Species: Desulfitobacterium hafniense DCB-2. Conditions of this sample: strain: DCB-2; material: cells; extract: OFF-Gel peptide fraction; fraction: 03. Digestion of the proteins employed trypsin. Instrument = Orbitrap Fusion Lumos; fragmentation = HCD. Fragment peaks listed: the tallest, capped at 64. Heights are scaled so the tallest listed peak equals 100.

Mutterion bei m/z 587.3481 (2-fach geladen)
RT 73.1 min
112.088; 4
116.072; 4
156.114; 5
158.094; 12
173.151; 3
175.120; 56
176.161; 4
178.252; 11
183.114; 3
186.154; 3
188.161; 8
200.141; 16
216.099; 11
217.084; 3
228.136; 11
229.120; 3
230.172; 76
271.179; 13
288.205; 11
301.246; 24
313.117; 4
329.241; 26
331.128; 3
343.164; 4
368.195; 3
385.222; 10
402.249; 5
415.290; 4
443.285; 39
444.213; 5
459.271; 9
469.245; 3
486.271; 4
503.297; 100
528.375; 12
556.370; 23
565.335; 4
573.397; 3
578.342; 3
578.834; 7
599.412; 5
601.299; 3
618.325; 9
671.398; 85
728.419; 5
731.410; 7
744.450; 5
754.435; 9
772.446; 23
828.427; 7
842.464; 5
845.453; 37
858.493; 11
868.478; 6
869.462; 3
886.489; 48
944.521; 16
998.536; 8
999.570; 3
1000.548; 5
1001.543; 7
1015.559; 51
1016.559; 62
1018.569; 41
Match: (tmt)-VNIDTNIR
Est. probability: 0.99
Lower-ranked matches: nothing close
Mods: a TMT 6/10/11-plex tag on the N-terminus; Calculated monoisotopic mass: 1172.6716 Da; Explained intensity: 74%; Backbone bonds with an ion: 7 of 7; Protein match: Fructose-1,6-bisphosphate aldolase, class II (Dhaf_4839, B8FZ82); Residues: 229-236; Species: Desulfitobacterium hafniense; Order not shown by the fragments: none
Assignments:
112.088 → imm(R-NH3)
158.094 → y1-NH3+
175.120 → y1+
200.141 → internal NI-CO
216.099 → internal TN
217.084 → internal DT
228.136 → internal NI
229.120 → internal ID
230.172 → whole tag
271.179 → y2-NH3+
288.205 → y2+
301.246 → a1+
313.117 → internal DTN-H2O
329.241 → b1+
331.128 → internal DTN
343.164 → internal NID
385.222 → y3-NH3+
402.249 → y3+
415.290 → a2+
443.285 → b2+
444.213 → internal NIDT
486.271 → y4-NH3+
503.297 → y4+
528.375 → a3+
556.370 → b3+
578.342 → precursor-H2O++
578.834 → precursor-NH3++
601.299 → y5-NH3+
618.325 → y5+
671.398 → b4+
731.410 → y6+
744.450 → a5+
754.435 → b5-H2O+
772.446 → b5+
828.427 → y7-NH3+
845.453 → y7+
858.493 → a6+
868.478 → b6-H2O+
869.462 → b6-NH3+
886.489 → b6+
999.570 → b7+